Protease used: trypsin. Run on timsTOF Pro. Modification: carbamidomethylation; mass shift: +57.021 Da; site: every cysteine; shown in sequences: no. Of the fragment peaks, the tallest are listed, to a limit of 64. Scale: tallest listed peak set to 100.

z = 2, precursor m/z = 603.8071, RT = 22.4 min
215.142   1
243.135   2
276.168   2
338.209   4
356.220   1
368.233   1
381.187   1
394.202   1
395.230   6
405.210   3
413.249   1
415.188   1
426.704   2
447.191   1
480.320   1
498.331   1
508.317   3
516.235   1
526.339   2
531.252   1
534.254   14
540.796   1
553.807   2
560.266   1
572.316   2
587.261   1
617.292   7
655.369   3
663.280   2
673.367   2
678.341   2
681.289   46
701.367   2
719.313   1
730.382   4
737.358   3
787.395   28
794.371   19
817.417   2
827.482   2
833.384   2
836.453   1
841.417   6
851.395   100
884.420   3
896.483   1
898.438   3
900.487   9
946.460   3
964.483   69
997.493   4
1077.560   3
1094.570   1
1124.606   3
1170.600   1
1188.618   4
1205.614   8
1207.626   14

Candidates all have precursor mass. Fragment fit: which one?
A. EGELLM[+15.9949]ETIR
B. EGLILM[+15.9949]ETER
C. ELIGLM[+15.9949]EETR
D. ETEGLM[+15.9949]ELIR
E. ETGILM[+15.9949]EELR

C fits best. Counting the matched b and y ions gives 1 for A, 6 for B, 11 for C, 1 for D and 1 for E.

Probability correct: 99%
Labelled peaks: a(2) at 215.142, b(2) at 243.135, y(2) at 276.168, b(3)-H2O at 338.209, b(3) at 356.220, b(4)-H2O at 395.230, y(3) at 405.210, GLM[+15.9949]E internal at 447.191, b(5)-H2O at 508.317, y(4) at 534.254, y(5)-CH4SO at 617.292, y(5)-H2O at 663.280, b(6) at 673.367, y(5) at 681.289, y(7)-CH4SO at 787.395, y(6) at 794.371, y(7)-H2O at 833.384, y(7) at 851.395, y(8)-CH4SO at 900.487, y(8) at 964.483, y(9) at 1077.560